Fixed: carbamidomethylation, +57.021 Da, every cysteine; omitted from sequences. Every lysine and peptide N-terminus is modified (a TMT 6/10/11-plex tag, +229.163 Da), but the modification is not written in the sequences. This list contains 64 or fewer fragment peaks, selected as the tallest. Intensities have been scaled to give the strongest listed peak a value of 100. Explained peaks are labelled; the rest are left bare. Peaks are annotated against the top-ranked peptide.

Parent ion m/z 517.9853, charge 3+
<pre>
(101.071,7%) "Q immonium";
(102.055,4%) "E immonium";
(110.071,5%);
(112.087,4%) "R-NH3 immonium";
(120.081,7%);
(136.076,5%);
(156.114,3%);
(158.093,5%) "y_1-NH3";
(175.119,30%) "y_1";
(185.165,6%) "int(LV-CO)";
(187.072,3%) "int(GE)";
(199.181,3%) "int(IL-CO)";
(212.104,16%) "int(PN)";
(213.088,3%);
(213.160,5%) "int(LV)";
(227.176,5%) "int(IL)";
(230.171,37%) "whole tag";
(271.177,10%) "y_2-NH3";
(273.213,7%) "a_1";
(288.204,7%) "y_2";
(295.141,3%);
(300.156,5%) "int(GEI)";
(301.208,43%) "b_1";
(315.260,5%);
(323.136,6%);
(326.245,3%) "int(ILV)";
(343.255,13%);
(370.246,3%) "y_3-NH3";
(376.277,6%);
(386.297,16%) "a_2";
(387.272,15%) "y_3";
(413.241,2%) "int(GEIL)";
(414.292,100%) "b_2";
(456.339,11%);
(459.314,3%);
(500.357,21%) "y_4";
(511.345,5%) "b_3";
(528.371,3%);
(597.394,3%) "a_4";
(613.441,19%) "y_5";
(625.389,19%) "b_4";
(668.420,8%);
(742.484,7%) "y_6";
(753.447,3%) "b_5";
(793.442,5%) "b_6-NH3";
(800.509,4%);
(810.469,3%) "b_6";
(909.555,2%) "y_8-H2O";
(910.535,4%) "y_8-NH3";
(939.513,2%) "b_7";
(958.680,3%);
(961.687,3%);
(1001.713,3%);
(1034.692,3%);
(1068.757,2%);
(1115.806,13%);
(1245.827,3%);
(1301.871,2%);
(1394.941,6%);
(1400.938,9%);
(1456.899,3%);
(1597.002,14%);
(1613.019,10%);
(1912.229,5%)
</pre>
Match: AIPNQGEILVIR, probability 99%
PTMs: only the fixed ones | Formula: C67[13C]4H123N18[15N]O19 | Calculated monoisotopic mass: 1550.9347 Da | Explained intensity: 73% | Source protein: Dynamin-2 (DNM2, P50570) | Organism: Homo sapiens | Precursor neutral mass: 1550.934 Da | Order not shown by the fragments: none

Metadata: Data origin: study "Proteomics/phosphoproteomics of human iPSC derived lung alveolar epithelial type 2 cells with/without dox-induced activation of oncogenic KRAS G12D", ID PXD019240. The sample was taken from Homo sapiens. Sample details: strain: iPSC line with NKX2-1 GFP and SFTPC tdTomato reporters; material: iPSC-derived alveolar epithelial type 2 cells; genotype: doxycycline-inducible KRAS G12D in AAVS1; extract: whole proteome; tmt mix: doxycycline vs vehicle. The sample was digested using trypsin. These spectra were measured on Q Exactive HF-X. These are deconvoluted peaks, so an ion of higher charge, the precursor included, can appear at its 1+ m/z.